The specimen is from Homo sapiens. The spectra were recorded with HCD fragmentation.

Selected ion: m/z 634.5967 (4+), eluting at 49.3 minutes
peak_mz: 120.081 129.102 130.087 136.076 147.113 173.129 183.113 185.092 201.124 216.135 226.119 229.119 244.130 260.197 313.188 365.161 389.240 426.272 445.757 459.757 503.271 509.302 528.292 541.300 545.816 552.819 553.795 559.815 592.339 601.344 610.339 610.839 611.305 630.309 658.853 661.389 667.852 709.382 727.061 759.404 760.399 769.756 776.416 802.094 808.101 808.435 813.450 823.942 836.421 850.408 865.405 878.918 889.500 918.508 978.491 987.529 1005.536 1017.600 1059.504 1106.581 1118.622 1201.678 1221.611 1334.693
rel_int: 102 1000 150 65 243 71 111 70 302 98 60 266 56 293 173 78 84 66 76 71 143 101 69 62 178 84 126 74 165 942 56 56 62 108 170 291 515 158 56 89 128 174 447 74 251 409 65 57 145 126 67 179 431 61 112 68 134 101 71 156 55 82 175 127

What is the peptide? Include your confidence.
LDKIRYESLTDPSKLDSGKELK (99%)

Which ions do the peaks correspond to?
{"129.10": "y1-H2O", "601.34": "y11^2", "667.85": "b11^2", "776.42": "y7", "889.50": "y8", "808.44": "y21^3 iso1", "201.12": "a2", "260.20": "y2", "661.39": "y6", "229.12": "b2", "808.10": "y21^3", "147.11": "y1", "769.76": "y20^3", "313.19": "int(PSK)", "658.85": "y12^2", "592.34": "y11-H2O^2", "709.38": "y13^2", "130.09": "y1-NH3", "503.27": "b8^2", "1005.54": "b8", "1334.69": "b11", "509.30": "y9^2", "1017.60": "y9", "216.14": "int(SK)", "759.40": "b20^3", "552.82": "y10^2", "389.24": "y3", "1201.68": "y11", "559.82": "b9^2", "459.76": "b7^2", "185.09": "int(PS)", "987.53": "b8-H2O", "426.27": "int(PSKL)", "136.08": "imm. Y", "541.30": "int(PSKLD)", "918.51": "b7", "823.94": "b14^2", "610.84": "b10^2 iso1", "610.34": "b10^2", "727.06": "y19^3", "244.13": "int(DK)", "1118.62": "b9"}

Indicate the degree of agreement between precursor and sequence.
The expected m/z is 634.5971, making the error -0.6 ppm.

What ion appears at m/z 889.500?
That peak, m/z 889.500, is y8: the last 8 residues (LDSGKELK), charge 1+.

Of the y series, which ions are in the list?
y1, y2, y3, y6, y7, y8, y9, y10, y11, y12, y13, y19, y20 and y21.